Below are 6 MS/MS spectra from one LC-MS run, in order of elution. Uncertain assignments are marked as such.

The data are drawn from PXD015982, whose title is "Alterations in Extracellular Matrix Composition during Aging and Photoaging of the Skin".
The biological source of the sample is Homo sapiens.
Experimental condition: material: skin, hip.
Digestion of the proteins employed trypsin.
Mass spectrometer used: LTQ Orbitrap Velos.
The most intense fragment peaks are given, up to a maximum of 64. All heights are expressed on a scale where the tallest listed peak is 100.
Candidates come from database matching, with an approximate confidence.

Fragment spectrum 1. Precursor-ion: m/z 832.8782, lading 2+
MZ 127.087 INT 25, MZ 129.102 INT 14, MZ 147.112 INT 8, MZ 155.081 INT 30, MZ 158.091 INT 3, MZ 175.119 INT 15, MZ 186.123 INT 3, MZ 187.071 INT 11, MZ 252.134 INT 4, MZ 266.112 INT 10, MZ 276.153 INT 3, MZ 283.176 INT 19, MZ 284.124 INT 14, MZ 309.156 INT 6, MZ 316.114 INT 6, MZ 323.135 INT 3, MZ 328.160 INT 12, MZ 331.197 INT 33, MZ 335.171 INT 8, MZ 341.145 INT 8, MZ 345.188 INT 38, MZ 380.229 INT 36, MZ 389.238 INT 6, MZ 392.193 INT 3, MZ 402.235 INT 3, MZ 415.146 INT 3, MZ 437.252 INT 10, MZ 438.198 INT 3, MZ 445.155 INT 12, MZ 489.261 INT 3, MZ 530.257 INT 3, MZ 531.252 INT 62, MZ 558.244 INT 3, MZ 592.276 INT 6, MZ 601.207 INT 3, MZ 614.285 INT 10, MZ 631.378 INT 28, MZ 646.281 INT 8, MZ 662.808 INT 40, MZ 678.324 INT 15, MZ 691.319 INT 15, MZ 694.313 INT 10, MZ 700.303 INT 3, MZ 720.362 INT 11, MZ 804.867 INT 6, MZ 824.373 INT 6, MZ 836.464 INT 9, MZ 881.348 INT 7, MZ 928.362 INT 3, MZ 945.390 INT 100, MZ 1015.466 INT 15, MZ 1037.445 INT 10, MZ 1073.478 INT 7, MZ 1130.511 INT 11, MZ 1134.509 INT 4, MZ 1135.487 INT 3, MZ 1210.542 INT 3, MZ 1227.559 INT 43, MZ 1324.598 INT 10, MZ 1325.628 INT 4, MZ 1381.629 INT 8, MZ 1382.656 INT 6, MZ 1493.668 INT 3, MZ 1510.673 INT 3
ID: GPEGPPGKP[Oxidation]GEDGEP[Oxidation]GR 70%
Marked peaks:
MZ 127.087 INT 25 [a2], MZ 129.102 INT 14 [?], MZ 147.112 INT 8 [?], MZ 155.081 INT 30 [b2], MZ 158.091 INT 3 [y1-NH3], MZ 175.119 INT 15 [y1], MZ 186.123 INT 3 [int(GK)], MZ 187.071 INT 11 [int(EG)], MZ 252.134 INT 4 [int(GPP)], MZ 266.112 INT 10 [b3-H2O], MZ 276.153 INT 3 [?], MZ 283.176 INT 19 [int(PGK)], MZ 284.124 INT 14 [b3], MZ 309.156 INT 6 [int(GPPG)], MZ 316.114 INT 6 [?], MZ 323.135 INT 3 [b4-H2O], MZ 328.160 INT 12 [y3-NH3], MZ 331.197 INT 33 [?], MZ 335.171 INT 8 [?], MZ 341.145 INT 8 [b4], MZ 345.188 INT 38 [y3], MZ 380.229 INT 36 [int(PPGK)], MZ 389.238 INT 6 [?], MZ 392.193 INT 3 [?], MZ 402.235 INT 3 [?], MZ 415.146 INT 3 [int(P[Oxidation]GED)], MZ 437.252 INT 10 [?], MZ 438.198 INT 3 [b5], MZ 445.155 INT 12 [?], MZ 489.261 INT 3 [?], MZ 530.257 INT 3 [?], MZ 531.252 INT 62 [y5], MZ 558.244 INT 3 [?], MZ 592.276 INT 6 [b7], MZ 601.207 INT 3 [int(P[Oxidation]GEDGE)], MZ 614.285 INT 10 [y12 2+], MZ 631.378 INT 28 [?], MZ 646.281 INT 8 [y6], MZ 662.808 INT 40 [y13 2+], MZ 678.324 INT 15 [?], MZ 691.319 INT 15 [y14 2+], MZ 694.313 INT 10 [?], MZ 700.303 INT 3 [?], MZ 720.362 INT 11 [b8], MZ 804.867 INT 6 [?], MZ 824.373 INT 6 [prec-NH3 2+], MZ 836.464 INT 9 [?], MZ 881.348 INT 7 [?], MZ 928.362 INT 3 [y9-NH3], MZ 945.390 INT 100 [y9], MZ 1015.466 INT 15 [?], MZ 1037.445 INT 10 [?], MZ 1073.478 INT 7 [y10], MZ 1130.511 INT 11 [y11], MZ 1134.509 INT 4 [b12], MZ 1135.487 INT 3 [?], MZ 1210.542 INT 3 [y12-NH3], MZ 1227.559 INT 43 [y12], MZ 1324.598 INT 10 [y13], MZ 1325.628 INT 4 [?], MZ 1381.629 INT 8 [y14], MZ 1382.656 INT 6 [?], MZ 1493.668 INT 3 [?], MZ 1510.673 INT 3 [y15]

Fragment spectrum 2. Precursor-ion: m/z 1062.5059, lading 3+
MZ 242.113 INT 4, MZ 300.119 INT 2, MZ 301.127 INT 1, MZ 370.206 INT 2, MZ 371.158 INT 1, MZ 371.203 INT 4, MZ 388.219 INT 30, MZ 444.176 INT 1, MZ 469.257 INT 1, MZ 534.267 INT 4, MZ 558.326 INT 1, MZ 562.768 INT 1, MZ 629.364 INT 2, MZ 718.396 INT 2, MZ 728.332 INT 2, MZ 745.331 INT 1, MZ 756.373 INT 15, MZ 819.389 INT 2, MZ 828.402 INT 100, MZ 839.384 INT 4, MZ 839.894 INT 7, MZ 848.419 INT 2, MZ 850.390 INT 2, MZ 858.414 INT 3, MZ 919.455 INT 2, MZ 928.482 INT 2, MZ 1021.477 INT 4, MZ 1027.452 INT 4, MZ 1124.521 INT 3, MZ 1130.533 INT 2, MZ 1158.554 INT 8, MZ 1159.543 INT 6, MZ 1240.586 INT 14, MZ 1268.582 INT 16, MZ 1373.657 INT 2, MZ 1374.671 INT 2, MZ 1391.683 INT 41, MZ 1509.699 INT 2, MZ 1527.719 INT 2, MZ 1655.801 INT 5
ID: no reliable match

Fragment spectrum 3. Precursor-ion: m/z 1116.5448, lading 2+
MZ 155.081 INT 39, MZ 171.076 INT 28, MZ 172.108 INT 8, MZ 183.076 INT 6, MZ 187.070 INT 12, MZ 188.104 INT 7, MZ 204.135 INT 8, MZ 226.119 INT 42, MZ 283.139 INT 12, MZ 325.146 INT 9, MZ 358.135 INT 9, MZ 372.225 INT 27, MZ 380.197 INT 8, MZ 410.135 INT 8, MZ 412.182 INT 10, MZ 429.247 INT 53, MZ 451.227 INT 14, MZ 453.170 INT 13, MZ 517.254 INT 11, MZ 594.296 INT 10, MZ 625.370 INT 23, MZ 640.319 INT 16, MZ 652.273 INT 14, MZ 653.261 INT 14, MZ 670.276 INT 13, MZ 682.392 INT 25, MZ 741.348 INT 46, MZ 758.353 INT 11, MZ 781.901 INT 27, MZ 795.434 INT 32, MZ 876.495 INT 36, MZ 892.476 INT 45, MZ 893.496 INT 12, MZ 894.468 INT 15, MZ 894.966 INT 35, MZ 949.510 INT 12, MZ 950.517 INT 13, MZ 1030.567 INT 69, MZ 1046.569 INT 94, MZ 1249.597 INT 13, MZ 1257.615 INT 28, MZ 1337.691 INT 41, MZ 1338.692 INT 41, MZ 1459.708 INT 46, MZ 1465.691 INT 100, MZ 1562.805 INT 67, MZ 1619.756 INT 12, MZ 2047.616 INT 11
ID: GENGSPGAPGAPGHPGPP[Oxidation]GPVGPAGK 70%
Marked peaks:
MZ 155.081 INT 39 [int(PG)], MZ 171.076 INT 28 [int(P[Oxidation]G)], MZ 172.108 INT 8 [?], MZ 183.076 INT 6 [?], MZ 187.070 INT 12 [b2], MZ 188.104 INT 7 [?], MZ 204.135 INT 8 [y2], MZ 226.119 INT 42 [int(PGA)], MZ 283.139 INT 12 [int(GAPG)], MZ 325.146 INT 9 [?], MZ 358.135 INT 9 [b4], MZ 372.225 INT 27 [y4], MZ 380.197 INT 8 [?], MZ 410.135 INT 8 [?], MZ 412.182 INT 10 [?], MZ 429.247 INT 53 [y5], MZ 451.227 INT 14 [int(PGAPGA)], MZ 453.170 INT 13 [?], MZ 517.254 INT 11 [int(PGAPGH)], MZ 594.296 INT 10 [?], MZ 625.370 INT 23 [y7], MZ 640.319 INT 16 [?], MZ 652.273 INT 14 [b8-H2O], MZ 653.261 INT 14 [b8-NH3], MZ 670.276 INT 13 [b8], MZ 682.392 INT 25 [y8], MZ 741.348 INT 46 [?], MZ 758.353 INT 11 [?], MZ 781.901 INT 27 [y18 2+], MZ 795.434 INT 32 [y9], MZ 876.495 INT 36 [?], MZ 892.476 INT 45 [y10], MZ 893.496 INT 12 [?], MZ 894.468 INT 15 [y21 2+], MZ 894.966 INT 35 [?], MZ 949.510 INT 12 [y11], MZ 950.517 INT 13 [y11 isotope], MZ 1030.567 INT 69 [?], MZ 1046.569 INT 94 [y12], MZ 1249.597 INT 13 [?], MZ 1257.615 INT 28 [?], MZ 1337.691 INT 41 [y15], MZ 1338.692 INT 41 [y15 isotope], MZ 1459.708 INT 46 [?], MZ 1465.691 INT 100 [?], MZ 1562.805 INT 67 [y18], MZ 1619.756 INT 12 [?], MZ 2047.616 INT 11 [?]

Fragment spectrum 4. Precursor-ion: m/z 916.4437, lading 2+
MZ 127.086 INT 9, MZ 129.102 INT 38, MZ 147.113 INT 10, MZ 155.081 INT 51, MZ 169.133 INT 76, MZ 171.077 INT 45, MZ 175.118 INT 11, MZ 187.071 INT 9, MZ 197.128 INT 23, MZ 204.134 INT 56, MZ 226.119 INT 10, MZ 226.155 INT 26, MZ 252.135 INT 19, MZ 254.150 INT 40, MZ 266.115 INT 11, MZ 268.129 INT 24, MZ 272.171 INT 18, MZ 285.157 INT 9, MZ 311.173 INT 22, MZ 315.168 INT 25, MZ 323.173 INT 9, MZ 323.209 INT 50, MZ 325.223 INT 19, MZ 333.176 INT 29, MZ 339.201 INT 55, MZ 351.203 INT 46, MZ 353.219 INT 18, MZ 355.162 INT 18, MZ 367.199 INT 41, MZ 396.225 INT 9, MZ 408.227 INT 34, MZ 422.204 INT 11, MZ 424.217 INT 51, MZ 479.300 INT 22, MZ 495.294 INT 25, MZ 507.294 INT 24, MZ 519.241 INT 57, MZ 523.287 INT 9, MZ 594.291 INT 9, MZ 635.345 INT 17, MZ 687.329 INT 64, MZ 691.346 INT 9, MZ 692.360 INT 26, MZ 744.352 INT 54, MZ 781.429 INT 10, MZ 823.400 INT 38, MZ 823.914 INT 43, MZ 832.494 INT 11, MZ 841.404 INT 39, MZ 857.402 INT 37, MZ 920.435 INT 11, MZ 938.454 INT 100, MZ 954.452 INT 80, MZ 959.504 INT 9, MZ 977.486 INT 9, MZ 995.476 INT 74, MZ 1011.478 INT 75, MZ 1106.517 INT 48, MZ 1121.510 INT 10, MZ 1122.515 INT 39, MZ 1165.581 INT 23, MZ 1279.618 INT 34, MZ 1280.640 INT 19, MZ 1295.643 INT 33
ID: GEP[Oxidation]GPVGVQGPPGPAGEEGK 45% / GEPGPVGVQGPP[Oxidation]GPAGEEGK 25%
Too few site-determining ions to place the modification firmly.
Marked peaks, assuming the first:
MZ 127.086 INT 9 [?], MZ 129.102 INT 38 [y1-H2O], MZ 147.113 INT 10 [y1], MZ 155.081 INT 51 [?], MZ 169.133 INT 76 [?], MZ 171.077 INT 45 [?], MZ 175.118 INT 11 [?], MZ 187.071 INT 9 [b2], MZ 197.128 INT 23 [?], MZ 204.134 INT 56 [y2], MZ 226.119 INT 10 [int(GPA)], MZ 226.155 INT 26 [?], MZ 252.135 INT 19 [int(GPP)], MZ 254.150 INT 40 [int(GPV)], MZ 266.115 INT 11 [?], MZ 268.129 INT 24 [int(P[Oxidation]GP)], MZ 272.171 INT 18 [?], MZ 285.157 INT 9 [int(GVQ)], MZ 311.173 INT 22 [int(GPVG)], MZ 315.168 INT 25 [y3-H2O], MZ 323.173 INT 9 [int(PGPA)], MZ 323.209 INT 50 [?], MZ 325.223 INT 19 [?], MZ 333.176 INT 29 [y3], MZ 339.201 INT 55 [?], MZ 351.203 INT 46 [?], MZ 353.219 INT 18 [int(PVGV)], MZ 355.162 INT 18 [int(PAGE)], MZ 367.199 INT 41 [int(P[Oxidation]GPV)], MZ 396.225 INT 9 [?], MZ 408.227 INT 34 [?], MZ 422.204 INT 11 [?], MZ 424.217 INT 51 [int(P[Oxidation]GPVG)], MZ 479.300 INT 22 [?], MZ 495.294 INT 25 [?], MZ 507.294 INT 24 [?], MZ 519.241 INT 57 [y5], MZ 523.287 INT 9 [int(P[Oxidation]GPVGV)], MZ 594.291 INT 9 [?], MZ 635.345 INT 17 [?], MZ 687.329 INT 64 [y7], MZ 691.346 INT 9 [b8-H2O], MZ 692.360 INT 26 [?], MZ 744.352 INT 54 [y8], MZ 781.429 INT 10 [?], MZ 823.400 INT 38 [?], MZ 823.914 INT 43 [?], MZ 832.494 INT 11 [?], MZ 841.404 INT 39 [y9], MZ 857.402 INT 37 [?], MZ 920.435 INT 11 [?], MZ 938.454 INT 100 [y10], MZ 954.452 INT 80 [?], MZ 959.504 INT 9 [?], MZ 977.486 INT 9 [?], MZ 995.476 INT 74 [y11], MZ 1011.478 INT 75 [?], MZ 1106.517 INT 48 [y12-NH3], MZ 1121.510 INT 10 [?], MZ 1122.515 INT 39 [?], MZ 1165.581 INT 23 [?], MZ 1279.618 INT 34 [y14], MZ 1280.640 INT 19 [?], MZ 1295.643 INT 33 [b15-H2O]

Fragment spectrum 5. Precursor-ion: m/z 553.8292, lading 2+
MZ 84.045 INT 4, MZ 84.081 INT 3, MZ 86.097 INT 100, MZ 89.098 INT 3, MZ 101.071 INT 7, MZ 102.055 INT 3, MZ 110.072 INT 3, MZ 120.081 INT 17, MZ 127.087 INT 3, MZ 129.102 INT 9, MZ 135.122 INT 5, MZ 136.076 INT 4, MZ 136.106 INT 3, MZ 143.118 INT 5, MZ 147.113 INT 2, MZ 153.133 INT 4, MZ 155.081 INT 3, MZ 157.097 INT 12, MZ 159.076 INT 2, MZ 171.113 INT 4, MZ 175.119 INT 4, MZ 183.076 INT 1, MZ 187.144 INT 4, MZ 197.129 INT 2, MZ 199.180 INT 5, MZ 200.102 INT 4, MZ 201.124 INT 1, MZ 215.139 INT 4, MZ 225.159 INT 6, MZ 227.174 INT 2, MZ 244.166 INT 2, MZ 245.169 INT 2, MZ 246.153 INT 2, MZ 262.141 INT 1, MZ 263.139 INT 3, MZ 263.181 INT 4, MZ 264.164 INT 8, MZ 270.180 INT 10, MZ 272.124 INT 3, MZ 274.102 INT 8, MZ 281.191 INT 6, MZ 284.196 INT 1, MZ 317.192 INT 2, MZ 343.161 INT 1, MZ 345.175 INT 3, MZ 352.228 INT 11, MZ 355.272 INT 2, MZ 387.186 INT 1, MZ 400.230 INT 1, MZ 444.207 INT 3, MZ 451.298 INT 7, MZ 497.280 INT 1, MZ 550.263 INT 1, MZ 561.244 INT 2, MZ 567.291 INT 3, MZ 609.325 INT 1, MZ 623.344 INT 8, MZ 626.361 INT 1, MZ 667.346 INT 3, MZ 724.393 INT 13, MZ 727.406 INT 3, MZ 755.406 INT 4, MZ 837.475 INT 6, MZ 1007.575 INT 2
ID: VLSQIDVAQK[Label:13C(6)] 75%
Marked peaks:
MZ 84.045 INT 4 [immonium Q-NH3], MZ 84.081 INT 3 [?], MZ 86.097 INT 100 [immonium L/I], MZ 89.098 INT 3 [?], MZ 101.071 INT 7 [immonium Q], MZ 102.055 INT 3 [?], MZ 110.072 INT 3 [?], MZ 120.081 INT 17 [?], MZ 127.087 INT 3 [?], MZ 129.102 INT 9 [?], MZ 135.122 INT 5 [y1-H2O], MZ 136.076 INT 4 [?], MZ 136.106 INT 3 [y1-NH3], MZ 143.118 INT 5 [?], MZ 147.113 INT 2 [?], MZ 153.133 INT 4 [y1], MZ 155.081 INT 3 [?], MZ 157.097 INT 12 [?], MZ 159.076 INT 2 [?], MZ 171.113 INT 4 [?], MZ 175.119 INT 4 [?], MZ 183.076 INT 1 [?], MZ 187.144 INT 4 [?], MZ 197.129 INT 2 [?], MZ 199.180 INT 5 [?], MZ 200.102 INT 4 [?], MZ 201.124 INT 1 [?], MZ 215.139 INT 4 [?], MZ 225.159 INT 6 [?], MZ 227.174 INT 2 [?], MZ 244.166 INT 2 [?], MZ 245.169 INT 2 [?], MZ 246.153 INT 2 [?], MZ 262.141 INT 1 [?], MZ 263.139 INT 3 [?], MZ 263.181 INT 4 [y2-H2O], MZ 264.164 INT 8 [y2-NH3], MZ 270.180 INT 10 [?], MZ 272.124 INT 3 [?], MZ 274.102 INT 8 [?], MZ 281.191 INT 6 [y2], MZ 284.196 INT 1 [?], MZ 317.192 INT 2 [?], MZ 343.161 INT 1 [?], MZ 345.175 INT 3 [?], MZ 352.228 INT 11 [y3], MZ 355.272 INT 2 [?], MZ 387.186 INT 1 [?], MZ 400.230 INT 1 [?], MZ 444.207 INT 3 [int(SQID)], MZ 451.298 INT 7 [y4], MZ 497.280 INT 1 [?], MZ 550.263 INT 1 [?], MZ 561.244 INT 2 [?], MZ 567.291 INT 3 [?], MZ 609.325 INT 1 [?], MZ 623.344 INT 8 [?], MZ 626.361 INT 1 [?], MZ 667.346 INT 3 [?], MZ 724.393 INT 13 [?], MZ 727.406 INT 3 [?], MZ 755.406 INT 4 [?], MZ 837.475 INT 6 [?], MZ 1007.575 INT 2 [y9]

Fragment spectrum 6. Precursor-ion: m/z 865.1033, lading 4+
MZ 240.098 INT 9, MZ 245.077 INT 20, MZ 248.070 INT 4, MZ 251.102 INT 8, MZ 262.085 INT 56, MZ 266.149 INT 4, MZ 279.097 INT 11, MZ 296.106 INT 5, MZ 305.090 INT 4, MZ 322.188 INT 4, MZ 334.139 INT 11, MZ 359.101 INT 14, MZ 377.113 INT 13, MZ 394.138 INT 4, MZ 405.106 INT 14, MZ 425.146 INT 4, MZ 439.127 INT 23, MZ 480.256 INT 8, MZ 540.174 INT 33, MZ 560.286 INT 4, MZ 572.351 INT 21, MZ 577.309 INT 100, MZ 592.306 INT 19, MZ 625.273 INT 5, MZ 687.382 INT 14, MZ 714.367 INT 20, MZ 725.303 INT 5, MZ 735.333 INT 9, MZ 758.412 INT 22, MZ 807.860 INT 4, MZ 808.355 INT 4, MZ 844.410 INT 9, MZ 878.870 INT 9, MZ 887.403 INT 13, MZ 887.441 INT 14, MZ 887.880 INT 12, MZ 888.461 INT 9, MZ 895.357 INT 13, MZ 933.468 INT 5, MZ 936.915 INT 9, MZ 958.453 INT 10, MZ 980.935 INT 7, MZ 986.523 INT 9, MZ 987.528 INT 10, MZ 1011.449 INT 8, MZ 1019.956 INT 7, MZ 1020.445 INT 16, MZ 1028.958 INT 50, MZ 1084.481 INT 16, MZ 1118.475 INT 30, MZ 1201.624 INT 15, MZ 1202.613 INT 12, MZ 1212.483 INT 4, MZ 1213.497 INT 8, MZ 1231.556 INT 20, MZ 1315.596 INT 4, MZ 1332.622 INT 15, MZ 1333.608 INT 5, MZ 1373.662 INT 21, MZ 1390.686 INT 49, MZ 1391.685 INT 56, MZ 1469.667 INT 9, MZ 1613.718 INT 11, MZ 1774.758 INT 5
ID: TC[Carbamidomethyl]YDIDEC[Carbamidomethyl]SEQPSVC[Carbamidomethyl]GSHTIC[Carbamidomethyl]NNH[Oxidation]PGTFR 40%
Marked peaks:
MZ 240.098 INT 9 [?], MZ 245.077 INT 20 [int(DE)], MZ 248.070 INT 4 [int(C[Carbamidomethyl]S)], MZ 251.102 INT 8 [int(YD-CO)], MZ 262.085 INT 56 [b2], MZ 266.149 INT 4 [?], MZ 279.097 INT 11 [int(YD)], MZ 296.106 INT 5 [?], MZ 305.090 INT 4 [int(C[Carbamidomethyl]GS)], MZ 322.188 INT 4 [y2], MZ 334.139 INT 11 [?], MZ 359.101 INT 14 [int(EC[Carbamidomethyl]S-H2O)], MZ 377.113 INT 13 [int(EC[Carbamidomethyl]S)], MZ 394.138 INT 4 [?], MZ 405.106 INT 14 [int(DEC[Carbamidomethyl])], MZ 425.146 INT 4 [b3], MZ 439.127 INT 23 [int(C[Carbamidomethyl]YD)], MZ 480.256 INT 8 [y4], MZ 540.174 INT 33 [b4], MZ 560.286 INT 4 [y5-NH3], MZ 572.351 INT 21 [?], MZ 577.309 INT 100 [y5], MZ 592.306 INT 19 [?], MZ 625.273 INT 5 [?], MZ 687.382 INT 14 [?], MZ 714.367 INT 20 [?], MZ 725.303 INT 5 [?], MZ 735.333 INT 9 [y12 2+], MZ 758.412 INT 22 [?], MZ 807.860 INT 4 [?], MZ 808.355 INT 4 [?], MZ 844.410 INT 9 [y7], MZ 878.870 INT 9 [y15-NH3 2+], MZ 887.403 INT 13 [?], MZ 887.441 INT 14 [?], MZ 887.880 INT 12 [?], MZ 888.461 INT 9 [?], MZ 895.357 INT 13 [?], MZ 933.468 INT 5 [?], MZ 936.915 INT 9 [y16 2+], MZ 958.453 INT 10 [y8], MZ 980.935 INT 7 [?], MZ 986.523 INT 9 [?], MZ 987.528 INT 10 [?], MZ 1011.449 INT 8 [?], MZ 1019.956 INT 7 [y18-H2O 2+], MZ 1020.445 INT 16 [y18-NH3 2+], MZ 1028.958 INT 50 [y18 2+], MZ 1084.481 INT 16 [y19-NH3 2+], MZ 1118.475 INT 30 [y9], MZ 1201.624 INT 15 [?], MZ 1202.613 INT 12 [?], MZ 1212.483 INT 4 [?], MZ 1213.497 INT 8 [?], MZ 1231.556 INT 20 [y10], MZ 1315.596 INT 4 [y11-NH3], MZ 1332.622 INT 15 [y11], MZ 1333.608 INT 5 [?], MZ 1373.662 INT 21 [?], MZ 1390.686 INT 49 [?], MZ 1391.685 INT 56 [?], MZ 1469.667 INT 9 [y12], MZ 1613.718 INT 11 [y14], MZ 1774.758 INT 5 [?]